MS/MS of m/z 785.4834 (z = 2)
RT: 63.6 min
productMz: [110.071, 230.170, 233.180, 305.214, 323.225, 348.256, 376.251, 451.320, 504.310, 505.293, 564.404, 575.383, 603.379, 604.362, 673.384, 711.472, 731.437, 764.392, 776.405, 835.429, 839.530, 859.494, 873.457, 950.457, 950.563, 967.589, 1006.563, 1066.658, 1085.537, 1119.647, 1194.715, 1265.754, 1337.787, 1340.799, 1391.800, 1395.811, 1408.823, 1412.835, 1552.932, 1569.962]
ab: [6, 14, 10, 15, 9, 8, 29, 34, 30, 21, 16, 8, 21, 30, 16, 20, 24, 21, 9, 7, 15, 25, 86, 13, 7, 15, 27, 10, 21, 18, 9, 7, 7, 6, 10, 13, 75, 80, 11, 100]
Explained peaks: 305.214: intact tag; 348.256: a1; 376.251: b1; 451.320: y1; 504.310: b2; 564.404: y2; 575.383: a3; 603.379: b3; 711.472: y3; 731.437: b4; 839.530: y4; 859.494: b5; 950.563: y5-NH3; 967.589: y5; 1006.563: b6; 1066.658: y6; 1119.647: b7; 1194.715: y7; 1569.962: precursor
Likeliest peptide: [+304.2071]-AQVQQFLK[+304.2071] - very strong
Modified residues: a TMTpro tag on the N-terminus and a TMTpro tag on K8
Monoisotopic mass: 1568.9536 Da
Error: -0.8 ppm
Explained intensity: 48%
Cleavages seen: 7 of 7
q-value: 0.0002
Neutral mass: 1568.952 Da
Order taken from the database: none
Another precursor seems to contribute: [+304.2071]-AEVC[+57.0215]ADC[+57.0215]SAPDPGWASISR (3+), giving 505.293: b2; 604.362: b3; 764.392: b4; 776.405: y7; 835.429: b5; 873.457: y8; 950.457: b6; 1085.537: y10

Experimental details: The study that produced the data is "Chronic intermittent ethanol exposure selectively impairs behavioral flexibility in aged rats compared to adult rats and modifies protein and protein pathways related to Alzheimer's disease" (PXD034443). The sample was obtained from Rattus norvegicus. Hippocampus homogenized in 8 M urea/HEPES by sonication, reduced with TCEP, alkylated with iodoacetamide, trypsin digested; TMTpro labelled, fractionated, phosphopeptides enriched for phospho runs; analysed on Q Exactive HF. The peptides come from proteins digested with trypsin. Note that the instrument was Q Exactive HF.